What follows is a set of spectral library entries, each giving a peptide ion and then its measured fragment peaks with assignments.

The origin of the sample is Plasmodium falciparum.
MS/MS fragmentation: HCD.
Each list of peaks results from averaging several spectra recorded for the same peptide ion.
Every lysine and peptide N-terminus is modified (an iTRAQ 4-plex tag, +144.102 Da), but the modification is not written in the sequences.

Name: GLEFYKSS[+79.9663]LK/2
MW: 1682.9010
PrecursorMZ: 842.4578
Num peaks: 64
145.105 77 whole tag
145.115 56
202.130 100 b1
228.182 75
287.220 83 a2
291.214 179 y1
315.214 107 b2
389.735 26
404.296 89 y2
416.262 72 a3
444.255 391 b3
473.318 109 y3-H3PO4
513.799 33 b6²⁺
530.342 30
542.339 288
560.348 89 y4-H3PO4
562.833 38
563.334 73 a4
578.361 32
583.328 28 int. FYK
591.324 207 b4
591.835 25
592.318 51 b4 isotope
627.350 27
636.350 29
648.362 33 b9-H3PO4²⁺
721.217 27
726.388 36 a5
754.386 103 b5
770.460 35
775.461 47
777.982 32
778.459 261
779.975 42
783.960 87
784.459 999
792.970 116
793.465 826 precursor-H3PO4²⁺
801.961 27
802.467 235
814.538 62
832.552 32 y5-H3PO4
882.472 79
977.598 82
995.625 49
998.575 56 a6
1005.467 27
1026.582 197 b6
1095.602 45 b7-H2O
1113.624 39 b7
1124.669 101
1125.657 58
1142.690 44 y7-H3PO4
1182.632 54 b8-H3PO4
1225.760 27
1253.735 30
1271.757 26
1272.707 27
1295.721 28 b9-H3PO4
1330.787 27
1423.808 153
1424.337 27
1441.809 81
1442.830 64
Probability correct: 95%

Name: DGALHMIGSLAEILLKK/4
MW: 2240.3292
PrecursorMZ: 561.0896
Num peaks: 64
110.071 119 H immonium
125.000 29
131.085 28
136.076 71
144.081 53
145.108 35 whole tag
149.096 30
162.091 31
164.107 33
175.119 39
184.073 30
207.112 78
215.139 35
227.114 41
233.165 86
235.107 34
243.133 52
244.140 105
260.103 175
261.160 34
278.113 48
291.214 197 y1
305.675 33
319.673 70 b5²⁺
340.198 39
348.236 32
357.225 84
360.201 81 a3
363.203 28
375.235 354
385.192 33 b6²⁺
388.195 269 b3
391.198 55
404.298 77
405.259 36
451.835 61 y5²⁺
470.309 53
473.284 113 a4
488.319 699
499.274 28
501.279 333 b4
504.756 46 b9-H2O²⁺
516.359 40 y6²⁺
517.383 30
551.876 124 y7²⁺
563.411 105 y2
583.392 60
601.403 858
608.418 67 y8²⁺
610.342 67 a5
632.387 37
638.339 113 b5
651.934 52 y9²⁺
676.495 95 y3
679.445 32
680.445 166 y10²⁺
712.435 153
730.446 999
736.986 67 y11²⁺
789.578 73 y4
817.471 45
843.530 279
873.427 52
902.665 31 y5
Probability correct: 99%

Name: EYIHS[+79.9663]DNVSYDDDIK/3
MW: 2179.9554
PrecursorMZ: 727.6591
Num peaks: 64
102.055 90 E immonium
110.072 275 H immonium
129.103 98
136.076 427 Y immonium
145.109 175 whole tag
147.113 52
159.077 99
184.072 70
185.056 75
187.072 98
201.124 119
202.083 71 int. DN-CO
212.068 94
228.135 56
228.182 80
229.094 97
230.078 146 int. DN
230.114 70
245.077 58
274.153 111 b1
291.216 999 y1
301.200 58
344.184 80 b4²⁺
402.249 89
404.301 694 y2
405.261 62
420.259 84
436.209 194 b6-H3PO4²⁺
445.214 92
454.280 60
473.250 185
475.339 130
479.233 121
489.281 149
490.278 84
490.318 63
493.230 276 b7-H3PO4²⁺
502.236 110
519.330 139 y3
520.254 72
522.307 59 a3
528.768 143
542.219 104 b7²⁺
542.765 62 b8-H3PO4²⁺
550.301 242 b3
575.247 57
577.276 103
586.290 63
601.309 376
603.325 254
634.356 122 y4
650.305 53
673.310 53
678.930 95
687.361 69 b4
689.332 61
691.414 76
714.395 125
749.384 159 y5
750.393 205
912.448 92 y6
981.481 55
999.479 153 y7
1172.536 52
Probability correct: 99%

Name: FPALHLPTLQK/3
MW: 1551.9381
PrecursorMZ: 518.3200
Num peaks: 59
110.072 880 H immonium
145.109 146 whole tag
166.061 11
169.098 33 int. PA
171.113 66 int. PT-CO
181.098 51 int. PT-H2O
183.150 16 int. LP-CO
187.145 23 int. TL-CO
199.108 79 int. PT
211.145 17 int. LP
215.140 14 int. TL
223.156 37 int. LH-CO
228.184 30
251.151 46 int. LH
264.184 26 a1
282.182 25 int. PAL
291.215 296 y1
292.178 166 b1
294.182 39 int. LPT-H2O
312.193 23 int. LPT
329.219 14
333.715 27
341.713 91
350.183 16
354.708 20
355.210 23
355.710 868 b5²⁺
364.733 10
365.734 396 y5²⁺
391.246 33
398.255 33
401.264 74 y2-H2O
402.247 161 y2-NH3
412.253 143 b6²⁺
419.241 47 int. PALH
419.274 131 y2
440.252 21 int. PTLQ
458.263 16
460.269 357 b3
502.294 24 b8-H2O²⁺
504.332 17
532.359 256 y3
545.358 133 a4
571.351 23
573.353 813 b4
599.364 16
615.399 24 y4-H2O
631.394 64 y10²⁺
633.408 222 y4
643.393 46
682.418 102 a5
710.413 225 b5
712.451 49 y5-H2O
713.437 26 y5-NH3
728.457 27
729.460 28
730.460 999 y5
823.497 64 b6
843.545 68 y6
Probability correct: 99%

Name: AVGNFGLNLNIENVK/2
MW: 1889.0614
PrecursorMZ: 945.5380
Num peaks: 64
110.071 209
129.102 70
136.076 203
143.109 43
143.118 49
145.108 385 whole tag
145.113 57
159.092 152
172.072 51 int. GN
175.119 96
183.149 55
188.151 187 a1
199.108 53
200.139 52 int. LN-CO
201.124 56
211.144 77
216.146 376 b1
227.103 69
228.135 136 int. LN
228.183 84
230.198 79
240.134 49
244.093 62 int. EN
246.192 61
251.151 47
287.221 103 a2
291.215 999 y1
301.200 55
315.215 209 b2
342.178 61 int. NLN
357.177 47 int. NIE
373.241 48
390.284 316 y2
404.299 123
441.259 56
458.284 101 a4
486.280 705 b4
487.289 91 y7²⁺
504.327 400 y3
515.795 42
605.354 234
615.362 129 y4-H2O
616.351 65
633.362 448
643.353 43
673.344 70 b6-NH3
690.370 369 b6
746.454 177 y5
775.459 75
786.429 53 b7-NH3
804.457 72
843.471 72 y6-NH3
860.498 213 y6
900.472 50 b8-NH3
917.498 209 b8
937.030 215 precursor-NH3²⁺
973.584 110 y7
1030.585 86 b9
1070.600 55 y8-NH3
1087.628 126 y8
1144.628 100 b10
1200.713 54 y9
1240.703 49
1257.729 182
Probability correct: 99%

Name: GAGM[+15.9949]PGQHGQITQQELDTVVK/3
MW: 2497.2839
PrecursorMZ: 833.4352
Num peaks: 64
110.071 93 H immonium
129.065 42 int. AG
129.102 37
136.075 77
145.108 111 whole tag
169.060 30
195.087 48 int. HG
197.128 32
240.097 36
246.192 51
273.168 41 b2
289.209 41
291.215 644 y1
330.189 241 b3
385.232 101
390.283 533 y2
402.247 109
404.299 46
419.310 32
420.257 31
430.758 48
433.235 273
448.713 104 b8²⁺
461.230 450
463.226 42
477.223 297 b4
485.736 290
489.351 205 y3
493.214 33
520.800 54
527.254 220
540.751 67
541.252 999 b10²⁺
554.301 61
563.413 83
571.327 56
575.284 35
583.795 207
589.282 30 b11-NH3²⁺
590.399 518 y4
593.332 42 y9-H2O²⁺
597.794 269 b11²⁺
620.861 47
621.272 66
630.800 43
632.300 43
639.312 288 b12-H2O²⁺
648.323 134 b12²⁺
703.342 57 b13-H2O²⁺
705.421 237 y5
712.347 72 b13²⁺
720.861 53
731.362 70 a7
749.476 109
759.356 435 b7
786.384 142
818.513 163 y6
827.102 69
827.763 178 precursor-NH3³⁺
840.896 94 b15²⁺
877.535 38
947.555 106 y7
953.430 45 b9
954.948 41 b17²⁺
Probability correct: 95%